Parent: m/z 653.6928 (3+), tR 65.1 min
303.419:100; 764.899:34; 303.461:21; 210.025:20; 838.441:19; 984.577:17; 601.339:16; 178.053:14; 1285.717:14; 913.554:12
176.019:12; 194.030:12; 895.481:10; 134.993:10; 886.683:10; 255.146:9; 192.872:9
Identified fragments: 601.34 y5, 913.55 y8, 1285.72 y12, 764.90 y14++, 838.44 y15++
Proposed peptide: IGLFDQSDVAALKQLGQR [good, 90%]
Modified residues: none | Calculated monoisotopic mass: 1958.0585 Da | Precursor error: -1.0 ppm | Intensity explained: 28% | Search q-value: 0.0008 | Organism: Drosophila virilis | Observed mass: 1958.057 Da

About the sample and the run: Source organism: Drosophila virilis. The sample: treatment: FLAG pull-down of MSL2vir-FLAG; extract: anti-FLAG affinity purification, on-bead tryptic digest. Proteins were digested with trypsin. Instrument and fragmentation method: Q Exactive HF, HCD.